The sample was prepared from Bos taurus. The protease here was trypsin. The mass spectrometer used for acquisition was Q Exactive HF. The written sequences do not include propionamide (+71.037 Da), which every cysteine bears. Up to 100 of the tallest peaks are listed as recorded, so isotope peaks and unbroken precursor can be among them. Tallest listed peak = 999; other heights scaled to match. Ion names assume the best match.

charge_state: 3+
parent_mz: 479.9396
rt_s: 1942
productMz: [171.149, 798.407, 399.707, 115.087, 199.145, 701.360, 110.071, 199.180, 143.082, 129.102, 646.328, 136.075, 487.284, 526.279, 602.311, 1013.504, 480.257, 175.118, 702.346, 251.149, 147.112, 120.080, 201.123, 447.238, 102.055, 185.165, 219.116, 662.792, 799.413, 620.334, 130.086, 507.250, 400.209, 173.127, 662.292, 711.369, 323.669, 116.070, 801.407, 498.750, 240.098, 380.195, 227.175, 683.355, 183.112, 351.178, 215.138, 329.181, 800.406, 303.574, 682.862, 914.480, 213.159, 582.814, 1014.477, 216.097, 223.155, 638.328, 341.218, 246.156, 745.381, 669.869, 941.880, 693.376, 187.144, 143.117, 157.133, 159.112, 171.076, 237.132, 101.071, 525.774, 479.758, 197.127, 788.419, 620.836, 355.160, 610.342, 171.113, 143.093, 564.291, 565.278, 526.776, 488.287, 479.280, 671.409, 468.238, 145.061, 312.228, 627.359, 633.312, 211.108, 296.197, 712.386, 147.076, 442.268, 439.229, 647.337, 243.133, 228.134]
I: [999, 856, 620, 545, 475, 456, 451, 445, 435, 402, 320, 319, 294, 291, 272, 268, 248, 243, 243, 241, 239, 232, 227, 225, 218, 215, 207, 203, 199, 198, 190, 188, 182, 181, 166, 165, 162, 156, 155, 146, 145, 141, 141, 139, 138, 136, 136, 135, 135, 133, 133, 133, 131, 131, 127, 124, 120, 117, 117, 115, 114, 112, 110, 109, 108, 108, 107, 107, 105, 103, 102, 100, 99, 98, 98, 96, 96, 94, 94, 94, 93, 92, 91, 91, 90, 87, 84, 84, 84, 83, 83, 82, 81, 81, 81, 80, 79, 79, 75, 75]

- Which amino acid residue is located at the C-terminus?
  The residue is lysine (K).

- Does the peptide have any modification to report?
  None to report.

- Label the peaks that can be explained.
  y1+ 147.112; y6+ 701.360; y6++ 351.178; y7+ 798.407; y7++ 399.707; y9+ 1013.504; y9++ 507.250; y11++ 620.334; y12++ 669.869; b2+ 199.145; b3+ 312.228; y1-H2O+ 129.102; y1-NH3+ 130.086; y6-H2O+ 683.355; y9-NH3++ 498.750; a2+ 171.149; int. INT 329.181; int. LIN 341.218; int. LINT 442.268; imm E 102.055; y7++ isotope 400.209; y11++ isotope 620.836; y7+ isotope 799.413

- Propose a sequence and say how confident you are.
  VVLINTPPGDREK
Estimated confidence: almost certain
Alternative assignments: none found